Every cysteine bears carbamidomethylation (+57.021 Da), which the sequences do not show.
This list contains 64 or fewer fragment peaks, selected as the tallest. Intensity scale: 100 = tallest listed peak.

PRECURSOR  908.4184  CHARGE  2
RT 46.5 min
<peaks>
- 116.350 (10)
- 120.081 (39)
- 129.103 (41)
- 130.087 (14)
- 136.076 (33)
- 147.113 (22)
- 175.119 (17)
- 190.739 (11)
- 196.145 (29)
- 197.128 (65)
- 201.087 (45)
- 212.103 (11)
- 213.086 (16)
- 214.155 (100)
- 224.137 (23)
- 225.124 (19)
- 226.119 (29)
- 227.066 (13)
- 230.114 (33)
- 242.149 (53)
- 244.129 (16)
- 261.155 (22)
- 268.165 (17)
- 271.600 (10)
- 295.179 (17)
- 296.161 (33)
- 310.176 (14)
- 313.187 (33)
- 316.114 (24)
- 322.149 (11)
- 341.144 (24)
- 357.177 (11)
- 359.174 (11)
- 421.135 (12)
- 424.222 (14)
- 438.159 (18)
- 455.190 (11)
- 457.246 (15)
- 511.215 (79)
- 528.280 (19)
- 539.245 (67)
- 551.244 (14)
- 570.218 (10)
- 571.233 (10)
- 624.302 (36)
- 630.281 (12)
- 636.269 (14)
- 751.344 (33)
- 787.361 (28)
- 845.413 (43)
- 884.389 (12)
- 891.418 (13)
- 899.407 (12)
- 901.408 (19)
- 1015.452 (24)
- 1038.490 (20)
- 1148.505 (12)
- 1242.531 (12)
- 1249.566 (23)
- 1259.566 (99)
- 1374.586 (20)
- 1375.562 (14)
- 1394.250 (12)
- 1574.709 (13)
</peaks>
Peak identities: F immonium (120.081); y1-H2O (129.103); y1-NH3 (130.087); Y immonium (136.076); y1 (147.113); internal-AE (201.087); internal-DP (213.086); a2 (214.155); b2-H2O (224.137); b2-NH3 (225.124); b2 (242.149); y2-NH3 (244.129); y2 (261.155); b3-H2O (295.179); b3-NH3 (296.161); b3 (313.187); internal-AED (316.114); internal-PFN (359.174); b4-H2O (424.222); y4 (511.215); b5-H2O (539.245); y5 (624.302); y10++ (630.281); y6 (787.361); y7-NH3 (884.389); precursor-H2O++ (899.407); y7 (901.408); y8 (1015.452); y10-NH3 (1242.531); y10 (1259.566); y11 (1374.586)
Candidate: QLAEDPFNNYLSM[Dioxidation]NK - probable, 85%; else none of these - unlikely, 15%
Bonds covered: 11 of 14; Observed mass: 1814.822 Da; Residues whose order the peaks leave open: Q1-L2, P6-F7, S12-M13

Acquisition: Digested with trypsin. For these measurements the instrument was Q Exactive and fragmentation was done by HCD.